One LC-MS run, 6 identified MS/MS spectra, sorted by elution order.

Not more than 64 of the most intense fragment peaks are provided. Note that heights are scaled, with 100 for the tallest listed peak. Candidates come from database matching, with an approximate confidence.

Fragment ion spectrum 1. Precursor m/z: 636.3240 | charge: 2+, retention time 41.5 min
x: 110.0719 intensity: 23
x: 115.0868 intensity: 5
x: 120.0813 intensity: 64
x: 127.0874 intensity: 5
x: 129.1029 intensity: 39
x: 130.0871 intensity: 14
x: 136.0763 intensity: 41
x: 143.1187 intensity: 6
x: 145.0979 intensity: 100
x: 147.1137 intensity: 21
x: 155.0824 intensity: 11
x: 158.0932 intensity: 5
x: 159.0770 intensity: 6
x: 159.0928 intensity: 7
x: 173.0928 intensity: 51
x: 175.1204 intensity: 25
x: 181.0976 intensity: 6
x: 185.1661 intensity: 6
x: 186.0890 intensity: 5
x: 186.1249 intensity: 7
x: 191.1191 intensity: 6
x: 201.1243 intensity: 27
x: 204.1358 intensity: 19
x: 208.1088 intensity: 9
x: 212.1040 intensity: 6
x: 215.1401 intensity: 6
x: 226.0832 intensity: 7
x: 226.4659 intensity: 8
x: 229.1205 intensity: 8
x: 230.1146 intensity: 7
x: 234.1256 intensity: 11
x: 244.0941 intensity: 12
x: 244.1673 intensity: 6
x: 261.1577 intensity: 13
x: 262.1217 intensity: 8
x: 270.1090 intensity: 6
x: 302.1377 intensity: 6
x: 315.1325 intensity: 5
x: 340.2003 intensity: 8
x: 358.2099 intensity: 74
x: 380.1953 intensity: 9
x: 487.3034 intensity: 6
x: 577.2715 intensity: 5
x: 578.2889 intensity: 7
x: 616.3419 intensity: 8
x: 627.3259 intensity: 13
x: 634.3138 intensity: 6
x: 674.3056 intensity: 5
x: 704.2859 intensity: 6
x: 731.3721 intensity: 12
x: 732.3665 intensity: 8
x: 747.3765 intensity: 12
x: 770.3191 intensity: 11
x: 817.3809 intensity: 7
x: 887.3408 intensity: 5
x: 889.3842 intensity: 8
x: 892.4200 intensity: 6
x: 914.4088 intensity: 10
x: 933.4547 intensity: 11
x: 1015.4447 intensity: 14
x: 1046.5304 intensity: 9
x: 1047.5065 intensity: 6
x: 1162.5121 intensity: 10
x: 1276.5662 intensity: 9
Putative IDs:
- QPLGEGLESWR [probable, 90%]
Error: +2.2 ppm
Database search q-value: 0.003
What each peak is:
x: 110.0719 intensity: 23 ion: ?
x: 115.0868 intensity: 5 ion: ?
x: 120.0813 intensity: 64 ion: ?
x: 127.0874 intensity: 5 ion: ?
x: 129.1029 intensity: 39 ion: ?
x: 130.0871 intensity: 14 ion: ?
x: 136.0763 intensity: 41 ion: ?
x: 143.1187 intensity: 6 ion: ?
x: 145.0979 intensity: 100 ion: ?
x: 147.1137 intensity: 21 ion: ?
x: 155.0824 intensity: 11 ion: ?
x: 158.0932 intensity: 5 ion: y1-NH3
x: 159.0770 intensity: 6 ion: ?
x: 159.0928 intensity: 7 ion: immonium W
x: 173.0928 intensity: 51 ion: ?
x: 175.1204 intensity: 25 ion: y1
x: 181.0976 intensity: 6 ion: ?
x: 185.1661 intensity: 6 ion: ?
x: 186.0890 intensity: 5 ion: ?
x: 186.1249 intensity: 7 ion: ?
x: 191.1191 intensity: 6 ion: ?
x: 201.1243 intensity: 27 ion: ?
x: 204.1358 intensity: 19 ion: ?
x: 208.1088 intensity: 9 ion: b2-H2O
x: 212.1040 intensity: 6 ion: ?
x: 215.1401 intensity: 6 ion: ?
x: 226.0832 intensity: 7 ion: ?
x: 226.4659 intensity: 8 ion: ?
x: 229.1205 intensity: 8 ion: ?
x: 230.1146 intensity: 7 ion: ?
x: 234.1256 intensity: 11 ion: ?
x: 244.0941 intensity: 12 ion: ?
x: 244.1673 intensity: 6 ion: ?
x: 261.1577 intensity: 13 ion: ?
x: 262.1217 intensity: 8 ion: ?
x: 270.1090 intensity: 6 ion: ?
x: 302.1377 intensity: 6 ion: ?
x: 315.1325 intensity: 5 ion: ?
x: 340.2003 intensity: 8 ion: ?
x: 358.2099 intensity: 74 ion: ?
x: 380.1953 intensity: 9 ion: ?
x: 487.3034 intensity: 6 ion: ?
x: 577.2715 intensity: 5 ion: y4
x: 578.2889 intensity: 7 ion: ?
x: 616.3419 intensity: 8 ion: ?
x: 627.3259 intensity: 13 ion: precursor-H2O++
x: 634.3138 intensity: 6 ion: ?
x: 674.3056 intensity: 5 ion: ?
x: 704.2859 intensity: 6 ion: ?
x: 731.3721 intensity: 12 ion: ?
x: 732.3665 intensity: 8 ion: ?
x: 747.3765 intensity: 12 ion: y6
x: 770.3191 intensity: 11 ion: ?
x: 817.3809 intensity: 7 ion: ?
x: 887.3408 intensity: 5 ion: ?
x: 889.3842 intensity: 8 ion: ?
x: 892.4200 intensity: 6 ion: ?
x: 914.4088 intensity: 10 ion: ?
x: 933.4547 intensity: 11 ion: y8
x: 1015.4447 intensity: 14 ion: ?
x: 1046.5304 intensity: 9 ion: y9
x: 1047.5065 intensity: 6 ion: ?
x: 1162.5121 intensity: 10 ion: ?
x: 1276.5662 intensity: 9 ion: ?

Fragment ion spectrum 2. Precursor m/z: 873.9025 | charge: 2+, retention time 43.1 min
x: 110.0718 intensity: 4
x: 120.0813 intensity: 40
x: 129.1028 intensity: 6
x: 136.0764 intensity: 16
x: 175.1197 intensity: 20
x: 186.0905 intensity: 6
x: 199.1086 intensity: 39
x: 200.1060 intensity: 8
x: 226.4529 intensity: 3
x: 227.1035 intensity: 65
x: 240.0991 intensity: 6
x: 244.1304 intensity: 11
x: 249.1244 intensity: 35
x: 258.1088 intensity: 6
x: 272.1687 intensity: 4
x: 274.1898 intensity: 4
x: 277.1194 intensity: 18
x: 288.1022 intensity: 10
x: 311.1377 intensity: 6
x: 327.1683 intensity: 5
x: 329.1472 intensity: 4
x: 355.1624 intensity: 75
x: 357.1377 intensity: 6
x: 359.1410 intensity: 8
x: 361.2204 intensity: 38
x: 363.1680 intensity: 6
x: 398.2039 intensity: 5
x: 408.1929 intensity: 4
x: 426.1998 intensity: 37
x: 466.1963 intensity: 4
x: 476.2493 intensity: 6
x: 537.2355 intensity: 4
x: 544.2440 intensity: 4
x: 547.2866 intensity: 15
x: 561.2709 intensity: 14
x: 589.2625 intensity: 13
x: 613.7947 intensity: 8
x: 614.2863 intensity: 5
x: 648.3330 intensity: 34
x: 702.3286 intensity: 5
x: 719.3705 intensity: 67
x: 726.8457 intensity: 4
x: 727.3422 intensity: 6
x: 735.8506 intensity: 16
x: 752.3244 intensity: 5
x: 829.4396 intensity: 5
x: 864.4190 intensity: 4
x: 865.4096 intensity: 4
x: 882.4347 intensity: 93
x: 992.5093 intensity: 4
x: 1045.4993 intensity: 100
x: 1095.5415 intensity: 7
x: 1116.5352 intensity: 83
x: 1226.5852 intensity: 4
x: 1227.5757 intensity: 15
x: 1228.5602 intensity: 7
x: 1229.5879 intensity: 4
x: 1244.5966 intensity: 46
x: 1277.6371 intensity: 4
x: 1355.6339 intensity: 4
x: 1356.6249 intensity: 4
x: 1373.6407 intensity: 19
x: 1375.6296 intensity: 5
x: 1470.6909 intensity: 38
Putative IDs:
- FEPEQAYYATADSVR [secure, 99%]
Error: +0.4 ppm
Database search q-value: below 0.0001
What each peak is:
x: 110.0718 intensity: 4 ion: ?
x: 120.0813 intensity: 40 ion: immonium F
x: 129.1028 intensity: 6 ion: ?
x: 136.0764 intensity: 16 ion: immonium Y
x: 175.1197 intensity: 20 ion: y1
x: 186.0905 intensity: 6 ion: ?
x: 199.1086 intensity: 39 ion: EP-CO internal
x: 200.1060 intensity: 8 ion: ?
x: 226.4529 intensity: 3 ion: ?
x: 227.1035 intensity: 65 ion: EP internal
x: 240.0991 intensity: 6 ion: EQ-H2O internal
x: 244.1304 intensity: 11 ion: ATA internal
x: 249.1244 intensity: 35 ion: a2
x: 258.1088 intensity: 6 ion: EQ internal
x: 272.1687 intensity: 4 ion: ?
x: 274.1898 intensity: 4 ion: y2
x: 277.1194 intensity: 18 ion: b2
x: 288.1022 intensity: 10 ion: ?
x: 311.1377 intensity: 6 ion: EQA-H2O internal
x: 327.1683 intensity: 5 ion: ?
x: 329.1472 intensity: 4 ion: EQA internal
x: 355.1624 intensity: 75 ion: PEQ internal
x: 357.1377 intensity: 6 ion: ?
x: 359.1410 intensity: 8 ion: ?
x: 361.2204 intensity: 38 ion: y3
x: 363.1680 intensity: 6 ion: QAY internal
x: 398.2039 intensity: 5 ion: ?
x: 408.1929 intensity: 4 ion: ?
x: 426.1998 intensity: 37 ion: PEQA internal
x: 466.1963 intensity: 4 ion: ?
x: 476.2493 intensity: 6 ion: y4
x: 537.2355 intensity: 4 ion: ?
x: 544.2440 intensity: 4 ion: ?
x: 547.2866 intensity: 15 ion: y5
x: 561.2709 intensity: 14 ion: ?
x: 589.2625 intensity: 13 ion: PEQAY internal
x: 613.7947 intensity: 8 ion: y11-H2O++
x: 614.2863 intensity: 5 ion: y11-NH3++
x: 648.3330 intensity: 34 ion: y6
x: 702.3286 intensity: 5 ion: ?
x: 719.3705 intensity: 67 ion: y7
x: 726.8457 intensity: 4 ion: y13-H2O++
x: 727.3422 intensity: 6 ion: y13-NH3++
x: 735.8506 intensity: 16 ion: y13++
x: 752.3244 intensity: 5 ion: PEQAYY internal
x: 829.4396 intensity: 5 ion: ?
x: 864.4190 intensity: 4 ion: y8-H2O
x: 865.4096 intensity: 4 ion: y8-NH3
x: 882.4347 intensity: 93 ion: y8
x: 992.5093 intensity: 4 ion: ?
x: 1045.4993 intensity: 100 ion: y9
x: 1095.5415 intensity: 7 ion: ?
x: 1116.5352 intensity: 83 ion: y10
x: 1226.5852 intensity: 4 ion: y11-H2O
x: 1227.5757 intensity: 15 ion: y11-NH3
x: 1228.5602 intensity: 7 ion: ?
x: 1229.5879 intensity: 4 ion: ?
x: 1244.5966 intensity: 46 ion: y11
x: 1277.6371 intensity: 4 ion: ?
x: 1355.6339 intensity: 4 ion: y12-H2O
x: 1356.6249 intensity: 4 ion: ?
x: 1373.6407 intensity: 19 ion: y12
x: 1375.6296 intensity: 5 ion: ?
x: 1470.6909 intensity: 38 ion: y13

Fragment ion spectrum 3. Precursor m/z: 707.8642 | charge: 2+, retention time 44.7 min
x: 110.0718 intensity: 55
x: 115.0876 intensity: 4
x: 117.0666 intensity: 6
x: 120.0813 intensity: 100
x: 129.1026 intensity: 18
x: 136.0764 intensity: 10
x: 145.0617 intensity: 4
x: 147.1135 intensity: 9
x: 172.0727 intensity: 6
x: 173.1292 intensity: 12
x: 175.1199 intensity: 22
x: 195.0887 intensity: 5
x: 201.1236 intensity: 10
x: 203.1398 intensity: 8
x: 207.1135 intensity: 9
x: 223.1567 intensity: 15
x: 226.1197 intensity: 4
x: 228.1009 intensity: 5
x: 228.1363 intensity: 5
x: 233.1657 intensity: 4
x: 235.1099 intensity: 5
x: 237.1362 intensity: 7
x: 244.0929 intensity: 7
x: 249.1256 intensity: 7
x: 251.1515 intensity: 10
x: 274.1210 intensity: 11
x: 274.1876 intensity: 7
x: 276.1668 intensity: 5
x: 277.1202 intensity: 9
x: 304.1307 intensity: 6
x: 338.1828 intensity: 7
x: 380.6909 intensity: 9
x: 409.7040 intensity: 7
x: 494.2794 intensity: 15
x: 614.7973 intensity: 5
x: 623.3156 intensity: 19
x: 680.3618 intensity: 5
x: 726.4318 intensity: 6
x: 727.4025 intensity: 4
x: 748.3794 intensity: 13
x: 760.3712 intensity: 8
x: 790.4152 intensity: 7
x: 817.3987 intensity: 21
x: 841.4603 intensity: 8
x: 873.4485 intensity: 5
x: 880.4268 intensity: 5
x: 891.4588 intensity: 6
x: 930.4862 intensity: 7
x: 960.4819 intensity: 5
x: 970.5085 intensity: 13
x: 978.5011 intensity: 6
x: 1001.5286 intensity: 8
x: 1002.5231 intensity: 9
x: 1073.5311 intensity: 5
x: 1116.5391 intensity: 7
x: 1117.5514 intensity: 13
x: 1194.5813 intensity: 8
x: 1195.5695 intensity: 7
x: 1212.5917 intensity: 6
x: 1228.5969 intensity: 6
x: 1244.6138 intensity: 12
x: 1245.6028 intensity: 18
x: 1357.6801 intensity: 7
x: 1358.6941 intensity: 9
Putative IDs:
- KFVENTATSFSLA [probable, 90%]
Error: -0.1 ppm
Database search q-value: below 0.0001
What each peak is:
x: 110.0718 intensity: 55 ion: ?
x: 115.0876 intensity: 4 ion: ?
x: 117.0666 intensity: 6 ion: ?
x: 120.0813 intensity: 100 ion: immonium F
x: 129.1026 intensity: 18 ion: ?
x: 136.0764 intensity: 10 ion: ?
x: 145.0617 intensity: 4 ion: ?
x: 147.1135 intensity: 9 ion: ?
x: 172.0727 intensity: 6 ion: ?
x: 173.1292 intensity: 12 ion: ?
x: 175.1199 intensity: 22 ion: ?
x: 195.0887 intensity: 5 ion: ?
x: 201.1236 intensity: 10 ion: ?
x: 203.1398 intensity: 8 ion: y2
x: 207.1135 intensity: 9 ion: ?
x: 223.1567 intensity: 15 ion: ?
x: 226.1197 intensity: 4 ion: ?
x: 228.1009 intensity: 5 ion: ?
x: 228.1363 intensity: 5 ion: ?
x: 233.1657 intensity: 4 ion: ?
x: 235.1099 intensity: 5 ion: ?
x: 237.1362 intensity: 7 ion: ?
x: 244.0929 intensity: 7 ion: ?
x: 249.1256 intensity: 7 ion: ?
x: 251.1515 intensity: 10 ion: ?
x: 274.1210 intensity: 11 ion: ?
x: 274.1876 intensity: 7 ion: ?
x: 276.1668 intensity: 5 ion: b2
x: 277.1202 intensity: 9 ion: ?
x: 304.1307 intensity: 6 ion: ?
x: 338.1828 intensity: 7 ion: ?
x: 380.6909 intensity: 9 ion: ?
x: 409.7040 intensity: 7 ion: ?
x: 494.2794 intensity: 15 ion: ?
x: 614.7973 intensity: 5 ion: ?
x: 623.3156 intensity: 19 ion: ?
x: 680.3618 intensity: 5 ion: ?
x: 726.4318 intensity: 6 ion: ?
x: 727.4025 intensity: 4 ion: ?
x: 748.3794 intensity: 13 ion: ?
x: 760.3712 intensity: 8 ion: ?
x: 790.4152 intensity: 7 ion: b7
x: 817.3987 intensity: 21 ion: ?
x: 841.4603 intensity: 8 ion: ?
x: 873.4485 intensity: 5 ion: b8-H2O
x: 880.4268 intensity: 5 ion: ?
x: 891.4588 intensity: 6 ion: b8
x: 930.4862 intensity: 7 ion: ?
x: 960.4819 intensity: 5 ion: b9-H2O
x: 970.5085 intensity: 13 ion: ?
x: 978.5011 intensity: 6 ion: b9
x: 1001.5286 intensity: 8 ion: ?
x: 1002.5231 intensity: 9 ion: ?
x: 1073.5311 intensity: 5 ion: ?
x: 1116.5391 intensity: 7 ion: ?
x: 1117.5514 intensity: 13 ion: ?
x: 1194.5813 intensity: 8 ion: b11-H2O
x: 1195.5695 intensity: 7 ion: b11-NH3
x: 1212.5917 intensity: 6 ion: b11
x: 1228.5969 intensity: 6 ion: ?
x: 1244.6138 intensity: 12 ion: ?
x: 1245.6028 intensity: 18 ion: ?
x: 1357.6801 intensity: 7 ion: ?
x: 1358.6941 intensity: 9 ion: ?

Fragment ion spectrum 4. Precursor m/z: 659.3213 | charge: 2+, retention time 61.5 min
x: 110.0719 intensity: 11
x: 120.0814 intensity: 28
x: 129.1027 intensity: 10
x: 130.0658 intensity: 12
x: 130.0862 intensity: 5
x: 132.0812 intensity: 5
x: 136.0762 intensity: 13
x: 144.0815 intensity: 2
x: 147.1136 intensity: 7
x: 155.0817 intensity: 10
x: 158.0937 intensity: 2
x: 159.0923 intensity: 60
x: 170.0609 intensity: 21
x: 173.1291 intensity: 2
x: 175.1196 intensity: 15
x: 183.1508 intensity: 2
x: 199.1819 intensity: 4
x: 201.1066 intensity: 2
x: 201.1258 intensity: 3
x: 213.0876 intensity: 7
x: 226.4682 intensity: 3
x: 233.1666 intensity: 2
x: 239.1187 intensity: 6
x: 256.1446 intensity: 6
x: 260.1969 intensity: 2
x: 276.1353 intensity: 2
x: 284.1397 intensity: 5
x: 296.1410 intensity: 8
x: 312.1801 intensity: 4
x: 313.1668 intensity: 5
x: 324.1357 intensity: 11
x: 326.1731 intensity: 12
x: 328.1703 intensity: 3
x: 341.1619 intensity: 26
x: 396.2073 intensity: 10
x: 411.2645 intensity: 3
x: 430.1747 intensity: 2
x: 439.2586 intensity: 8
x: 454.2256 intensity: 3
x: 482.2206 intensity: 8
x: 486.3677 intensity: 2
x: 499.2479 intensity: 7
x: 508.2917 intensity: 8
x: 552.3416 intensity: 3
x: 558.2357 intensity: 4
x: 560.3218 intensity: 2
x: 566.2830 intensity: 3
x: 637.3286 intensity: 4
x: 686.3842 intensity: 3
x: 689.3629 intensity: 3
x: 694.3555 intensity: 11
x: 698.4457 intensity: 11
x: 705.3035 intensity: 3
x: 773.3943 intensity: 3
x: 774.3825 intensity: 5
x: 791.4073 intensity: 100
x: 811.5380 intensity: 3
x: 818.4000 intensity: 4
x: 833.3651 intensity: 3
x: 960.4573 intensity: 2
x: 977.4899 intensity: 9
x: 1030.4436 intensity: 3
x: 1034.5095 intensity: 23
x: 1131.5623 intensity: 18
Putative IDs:
- WPGWPGESVFR [secure, 99%]
Error: -1.6 ppm
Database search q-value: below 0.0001
What each peak is:
x: 110.0719 intensity: 11 ion: ?
x: 120.0814 intensity: 28 ion: immonium F
x: 129.1027 intensity: 10 ion: ?
x: 130.0658 intensity: 12 ion: ?
x: 130.0862 intensity: 5 ion: ?
x: 132.0812 intensity: 5 ion: ?
x: 136.0762 intensity: 13 ion: ?
x: 144.0815 intensity: 2 ion: ?
x: 147.1136 intensity: 7 ion: ?
x: 155.0817 intensity: 10 ion: PG internal
x: 158.0937 intensity: 2 ion: y1-NH3
x: 159.0923 intensity: 60 ion: immonium W
x: 170.0609 intensity: 21 ion: ?
x: 173.1291 intensity: 2 ion: ?
x: 175.1196 intensity: 15 ion: y1
x: 183.1508 intensity: 2 ion: ?
x: 199.1819 intensity: 4 ion: ?
x: 201.1066 intensity: 2 ion: ?
x: 201.1258 intensity: 3 ion: ?
x: 213.0876 intensity: 7 ion: ?
x: 226.4682 intensity: 3 ion: ?
x: 233.1666 intensity: 2 ion: ?
x: 239.1187 intensity: 6 ion: ?
x: 256.1446 intensity: 6 ion: a2
x: 260.1969 intensity: 2 ion: ?
x: 276.1353 intensity: 2 ion: ?
x: 284.1397 intensity: 5 ion: b2
x: 296.1410 intensity: 8 ion: ?
x: 312.1801 intensity: 4 ion: ?
x: 313.1668 intensity: 5 ion: a3
x: 324.1357 intensity: 11 ion: ?
x: 326.1731 intensity: 12 ion: ?
x: 328.1703 intensity: 3 ion: ?
x: 341.1619 intensity: 26 ion: b3
x: 396.2073 intensity: 10 ion: y7++
x: 411.2645 intensity: 3 ion: ?
x: 430.1747 intensity: 2 ion: ?
x: 439.2586 intensity: 8 ion: ?
x: 454.2256 intensity: 3 ion: ?
x: 482.2206 intensity: 8 ion: ?
x: 486.3677 intensity: 2 ion: ?
x: 499.2479 intensity: 7 ion: ?
x: 508.2917 intensity: 8 ion: y4
x: 552.3416 intensity: 3 ion: ?
x: 558.2357 intensity: 4 ion: ?
x: 560.3218 intensity: 2 ion: ?
x: 566.2830 intensity: 3 ion: y10++
x: 637.3286 intensity: 4 ion: y5
x: 686.3842 intensity: 3 ion: ?
x: 689.3629 intensity: 3 ion: ?
x: 694.3555 intensity: 11 ion: y6
x: 698.4457 intensity: 11 ion: ?
x: 705.3035 intensity: 3 ion: ?
x: 773.3943 intensity: 3 ion: y7-H2O
x: 774.3825 intensity: 5 ion: y7-NH3
x: 791.4073 intensity: 100 ion: y7
x: 811.5380 intensity: 3 ion: ?
x: 818.4000 intensity: 4 ion: ?
x: 833.3651 intensity: 3 ion: ?
x: 960.4573 intensity: 2 ion: y8-NH3
x: 977.4899 intensity: 9 ion: y8
x: 1030.4436 intensity: 3 ion: ?
x: 1034.5095 intensity: 23 ion: y9
x: 1131.5623 intensity: 18 ion: y10

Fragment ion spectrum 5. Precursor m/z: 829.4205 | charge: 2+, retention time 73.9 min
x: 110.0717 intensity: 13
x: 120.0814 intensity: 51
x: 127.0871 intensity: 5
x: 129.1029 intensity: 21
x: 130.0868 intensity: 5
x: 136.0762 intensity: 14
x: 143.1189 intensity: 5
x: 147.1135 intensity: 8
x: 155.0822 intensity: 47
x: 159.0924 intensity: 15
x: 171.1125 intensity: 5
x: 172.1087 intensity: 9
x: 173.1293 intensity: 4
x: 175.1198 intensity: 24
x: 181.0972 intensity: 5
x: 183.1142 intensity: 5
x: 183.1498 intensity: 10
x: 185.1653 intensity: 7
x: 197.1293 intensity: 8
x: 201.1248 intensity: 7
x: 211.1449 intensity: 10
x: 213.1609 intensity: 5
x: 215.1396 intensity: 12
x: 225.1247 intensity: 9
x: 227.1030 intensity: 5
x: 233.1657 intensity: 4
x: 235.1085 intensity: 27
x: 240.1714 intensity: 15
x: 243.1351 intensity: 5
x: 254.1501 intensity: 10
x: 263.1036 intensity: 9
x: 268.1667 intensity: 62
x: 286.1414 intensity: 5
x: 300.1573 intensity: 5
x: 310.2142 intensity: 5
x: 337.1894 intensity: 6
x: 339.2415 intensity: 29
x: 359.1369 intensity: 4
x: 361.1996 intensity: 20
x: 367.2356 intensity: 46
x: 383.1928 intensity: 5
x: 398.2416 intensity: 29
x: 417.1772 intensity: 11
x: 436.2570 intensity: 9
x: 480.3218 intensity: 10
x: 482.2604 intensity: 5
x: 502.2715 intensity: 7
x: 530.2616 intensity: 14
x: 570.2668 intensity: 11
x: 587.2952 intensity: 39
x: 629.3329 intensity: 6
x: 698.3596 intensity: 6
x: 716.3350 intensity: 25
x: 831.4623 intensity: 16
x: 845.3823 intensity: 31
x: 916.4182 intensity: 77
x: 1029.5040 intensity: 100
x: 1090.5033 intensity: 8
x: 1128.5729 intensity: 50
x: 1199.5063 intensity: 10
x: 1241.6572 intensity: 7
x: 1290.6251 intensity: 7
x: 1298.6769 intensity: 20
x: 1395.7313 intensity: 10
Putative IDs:
- DFPGLVIAEEPEWR [probable, 90%]
Error: +7.0 ppm
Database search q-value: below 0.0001
What each peak is:
x: 110.0717 intensity: 13 ion: ?
x: 120.0814 intensity: 51 ion: immonium F
x: 127.0871 intensity: 5 ion: PG-CO internal
x: 129.1029 intensity: 21 ion: ?
x: 130.0868 intensity: 5 ion: ?
x: 136.0762 intensity: 14 ion: ?
x: 143.1189 intensity: 5 ion: GL-CO internal
x: 147.1135 intensity: 8 ion: ?
x: 155.0822 intensity: 47 ion: PG internal
x: 159.0924 intensity: 15 ion: immonium W
x: 171.1125 intensity: 5 ion: GL internal
x: 172.1087 intensity: 9 ion: ?
x: 173.1293 intensity: 4 ion: ?
x: 175.1198 intensity: 24 ion: y1
x: 181.0972 intensity: 5 ion: ?
x: 183.1142 intensity: 5 ion: ?
x: 183.1498 intensity: 10 ion: ?
x: 185.1653 intensity: 7 ion: LV-CO internal
x: 197.1293 intensity: 8 ion: ?
x: 201.1248 intensity: 7 ion: ?
x: 211.1449 intensity: 10 ion: ?
x: 213.1609 intensity: 5 ion: LV internal
x: 215.1396 intensity: 12 ion: ?
x: 225.1247 intensity: 9 ion: ?
x: 227.1030 intensity: 5 ion: EP internal
x: 233.1657 intensity: 4 ion: ?
x: 235.1085 intensity: 27 ion: a2
x: 240.1714 intensity: 15 ion: ?
x: 243.1351 intensity: 5 ion: ?
x: 254.1501 intensity: 10 ion: ?
x: 263.1036 intensity: 9 ion: b2
x: 268.1667 intensity: 62 ion: PGL internal
x: 286.1414 intensity: 5 ion: ?
x: 300.1573 intensity: 5 ion: ?
x: 310.2142 intensity: 5 ion: ?
x: 337.1894 intensity: 6 ion: ?
x: 339.2415 intensity: 29 ion: ?
x: 359.1369 intensity: 4 ion: ?
x: 361.1996 intensity: 20 ion: y2
x: 367.2356 intensity: 46 ion: PGLV internal
x: 383.1928 intensity: 5 ion: ?
x: 398.2416 intensity: 29 ion: ?
x: 417.1772 intensity: 11 ion: b4
x: 436.2570 intensity: 9 ion: ?
x: 480.3218 intensity: 10 ion: PGLVI internal
x: 482.2604 intensity: 5 ion: ?
x: 502.2715 intensity: 7 ion: a5
x: 530.2616 intensity: 14 ion: b5
x: 570.2668 intensity: 11 ion: y4-NH3
x: 587.2952 intensity: 39 ion: y4
x: 629.3329 intensity: 6 ion: b6
x: 698.3596 intensity: 6 ion: ?
x: 716.3350 intensity: 25 ion: y5
x: 831.4623 intensity: 16 ion: ?
x: 845.3823 intensity: 31 ion: y6
x: 916.4182 intensity: 77 ion: y7
x: 1029.5040 intensity: 100 ion: y8
x: 1090.5033 intensity: 8 ion: ?
x: 1128.5729 intensity: 50 ion: y9
x: 1199.5063 intensity: 10 ion: ?
x: 1241.6572 intensity: 7 ion: y10
x: 1290.6251 intensity: 7 ion: ?
x: 1298.6769 intensity: 20 ion: y11
x: 1395.7313 intensity: 10 ion: y12

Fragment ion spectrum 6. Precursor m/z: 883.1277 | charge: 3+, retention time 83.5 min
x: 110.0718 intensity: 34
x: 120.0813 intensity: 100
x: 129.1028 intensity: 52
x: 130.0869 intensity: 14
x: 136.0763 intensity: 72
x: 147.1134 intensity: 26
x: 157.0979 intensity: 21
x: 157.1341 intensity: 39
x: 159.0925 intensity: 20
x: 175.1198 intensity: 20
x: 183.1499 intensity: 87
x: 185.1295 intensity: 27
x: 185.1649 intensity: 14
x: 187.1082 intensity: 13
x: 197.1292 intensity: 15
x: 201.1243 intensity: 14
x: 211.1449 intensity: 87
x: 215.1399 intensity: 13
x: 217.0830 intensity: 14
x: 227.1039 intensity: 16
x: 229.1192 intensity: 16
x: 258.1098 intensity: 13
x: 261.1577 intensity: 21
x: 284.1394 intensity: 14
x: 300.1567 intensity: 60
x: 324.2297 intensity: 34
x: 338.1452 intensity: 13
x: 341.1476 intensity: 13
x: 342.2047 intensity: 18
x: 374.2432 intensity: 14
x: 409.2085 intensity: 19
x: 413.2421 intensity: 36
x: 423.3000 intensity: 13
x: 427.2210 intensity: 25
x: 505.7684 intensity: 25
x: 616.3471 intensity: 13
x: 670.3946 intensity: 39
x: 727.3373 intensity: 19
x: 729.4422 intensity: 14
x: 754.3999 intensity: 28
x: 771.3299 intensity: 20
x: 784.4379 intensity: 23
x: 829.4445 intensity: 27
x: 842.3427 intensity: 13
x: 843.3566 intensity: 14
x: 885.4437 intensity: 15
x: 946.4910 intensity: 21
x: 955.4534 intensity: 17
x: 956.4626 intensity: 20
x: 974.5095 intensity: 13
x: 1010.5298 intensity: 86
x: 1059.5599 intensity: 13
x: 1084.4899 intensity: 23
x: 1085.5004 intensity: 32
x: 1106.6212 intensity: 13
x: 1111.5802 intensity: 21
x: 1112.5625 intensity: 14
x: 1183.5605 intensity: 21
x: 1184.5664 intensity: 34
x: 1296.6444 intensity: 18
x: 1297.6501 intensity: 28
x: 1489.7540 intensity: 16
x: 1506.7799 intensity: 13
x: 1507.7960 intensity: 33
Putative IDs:
- AIDLLYDAALVSSGFTPENPAQLGGK [secure, 99%]
Error: +2.7 ppm
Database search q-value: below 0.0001
What each peak is:
x: 110.0718 intensity: 34 ion: ?
x: 120.0813 intensity: 100 ion: immonium F
x: 129.1028 intensity: 52 ion: y1-H2O
x: 130.0869 intensity: 14 ion: y1-NH3
x: 136.0763 intensity: 72 ion: immonium Y
x: 147.1134 intensity: 26 ion: y1
x: 157.0979 intensity: 21 ion: ?
x: 157.1341 intensity: 39 ion: a2
x: 159.0925 intensity: 20 ion: ?
x: 175.1198 intensity: 20 ion: ?
x: 183.1499 intensity: 87 ion: ?
x: 185.1295 intensity: 27 ion: b2
x: 185.1649 intensity: 14 ion: ?
x: 187.1082 intensity: 13 ion: y2-NH3
x: 197.1292 intensity: 15 ion: ?
x: 201.1243 intensity: 14 ion: ID-CO internal
x: 211.1449 intensity: 87 ion: ?
x: 215.1399 intensity: 13 ion: ?
x: 217.0830 intensity: 14 ion: ?
x: 227.1039 intensity: 16 ion: PE internal
x: 229.1192 intensity: 16 ion: ID internal
x: 258.1098 intensity: 13 ion: DAA internal
x: 261.1577 intensity: 21 ion: y3
x: 284.1394 intensity: 14 ion: ?
x: 300.1567 intensity: 60 ion: b3
x: 324.2297 intensity: 34 ion: ?
x: 338.1452 intensity: 13 ion: ?
x: 341.1476 intensity: 13 ion: PEN internal
x: 342.2047 intensity: 18 ion: IDL internal
x: 374.2432 intensity: 14 ion: y4
x: 409.2085 intensity: 19 ion: ?
x: 413.2421 intensity: 36 ion: b4
x: 423.3000 intensity: 13 ion: ?
x: 427.2210 intensity: 25 ion: ?
x: 505.7684 intensity: 25 ion: y10++
x: 616.3471 intensity: 13 ion: ?
x: 670.3946 intensity: 39 ion: y7
x: 727.3373 intensity: 19 ion: ?
x: 729.4422 intensity: 14 ion: ?
x: 754.3999 intensity: 28 ion: ?
x: 771.3299 intensity: 20 ion: ?
x: 784.4379 intensity: 23 ion: y8
x: 829.4445 intensity: 27 ion: ?
x: 842.3427 intensity: 13 ion: ?
x: 843.3566 intensity: 14 ion: ?
x: 885.4437 intensity: 15 ion: ?
x: 946.4910 intensity: 21 ion: b9
x: 955.4534 intensity: 17 ion: ?
x: 956.4626 intensity: 20 ion: ?
x: 974.5095 intensity: 13 ion: ?
x: 1010.5298 intensity: 86 ion: y10
x: 1059.5599 intensity: 13 ion: ?
x: 1084.4899 intensity: 23 ion: ?
x: 1085.5004 intensity: 32 ion: ?
x: 1106.6212 intensity: 13 ion: ?
x: 1111.5802 intensity: 21 ion: y11
x: 1112.5625 intensity: 14 ion: ?
x: 1183.5605 intensity: 21 ion: ?
x: 1184.5664 intensity: 34 ion: ?
x: 1296.6444 intensity: 18 ion: ?
x: 1297.6501 intensity: 28 ion: y13-H2O
x: 1489.7540 intensity: 16 ion: y15
x: 1506.7799 intensity: 13 ion: ?
x: 1507.7960 intensity: 33 ion: ?

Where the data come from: Peptides were produced with trypsin as the protease. Which fragmentation method? HCD.